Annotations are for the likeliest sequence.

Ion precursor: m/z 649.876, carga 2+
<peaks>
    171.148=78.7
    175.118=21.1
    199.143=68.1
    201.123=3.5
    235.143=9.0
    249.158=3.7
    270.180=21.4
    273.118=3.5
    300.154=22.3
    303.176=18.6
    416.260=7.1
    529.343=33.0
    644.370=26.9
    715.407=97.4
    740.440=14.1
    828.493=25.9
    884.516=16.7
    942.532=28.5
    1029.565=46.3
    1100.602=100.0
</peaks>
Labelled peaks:
  175.12 y1
  303.18 y3
  416.26 y4
  529.34 y5
  644.37 y6
  715.41 y7
  828.49 y8
  942.53 y9
  1029.57 y10
  1100.60 y11
  199.14 b2
  270.18 b3
  171.15 a2
  273.12 int ASN
  300.15 int IAD
Putative peptide: VVASNIADIIAGR - 99%
Modified residues: none
Calculated mass: 1297.7354 Da
Intensity explained: 93%
Bonds covered: 10 of 12
Order taken from the database: A11-G12

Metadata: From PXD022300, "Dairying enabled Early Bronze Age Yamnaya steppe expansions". Conditions of this sample: organism: Homo sapiens; material: dental calculus (ancient). Cleavage enzyme: trypsin. Instrument: Q Exactive HF.